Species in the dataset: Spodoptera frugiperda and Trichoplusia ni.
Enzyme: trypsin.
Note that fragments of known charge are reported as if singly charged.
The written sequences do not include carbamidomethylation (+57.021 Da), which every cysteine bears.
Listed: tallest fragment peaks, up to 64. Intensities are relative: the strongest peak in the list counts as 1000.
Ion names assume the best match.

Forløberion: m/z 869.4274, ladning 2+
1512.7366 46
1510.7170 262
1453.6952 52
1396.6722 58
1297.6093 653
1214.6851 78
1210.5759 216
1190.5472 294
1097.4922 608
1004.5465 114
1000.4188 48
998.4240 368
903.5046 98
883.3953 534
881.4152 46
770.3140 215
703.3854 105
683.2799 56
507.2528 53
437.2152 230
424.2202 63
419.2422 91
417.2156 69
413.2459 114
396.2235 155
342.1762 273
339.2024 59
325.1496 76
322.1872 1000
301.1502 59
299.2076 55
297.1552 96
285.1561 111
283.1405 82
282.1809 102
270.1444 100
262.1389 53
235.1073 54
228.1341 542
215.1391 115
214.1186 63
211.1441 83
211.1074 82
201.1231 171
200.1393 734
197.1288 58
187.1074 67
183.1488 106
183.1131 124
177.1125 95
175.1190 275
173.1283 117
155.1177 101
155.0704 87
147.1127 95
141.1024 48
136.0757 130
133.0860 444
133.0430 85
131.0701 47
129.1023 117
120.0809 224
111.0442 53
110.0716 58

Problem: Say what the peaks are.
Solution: y1 = 175.1190, y2 = 322.1872, y3 = 437.2152, y5 = 683.2799, y6 = 770.3140, y7 = 883.3953, y8 = 998.4240, y9 = 1097.4922, y10 = 1210.5759, y11 = 1297.6093, y12 = 1396.6722, y13 = 1453.6952, y14 = 1510.7170, b2 = 228.1341, b3 = 285.1561, b4 = 342.1762, b2-NH3 = 211.1074, b4-NH3 = 325.1496, b5-NH3 = 424.2202, a2 = 200.1393, int SI-CO = 173.1283, int SI-H2O = 183.1131, int VS = 187.1074, int SI = 201.1231, int GGV = 214.1186, int GGVS = 301.1502, imm(F) = 120.0809

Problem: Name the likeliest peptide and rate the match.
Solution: NLGGVSIVDLSMDDFR, 99%

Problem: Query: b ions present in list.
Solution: b2, b3 and b4.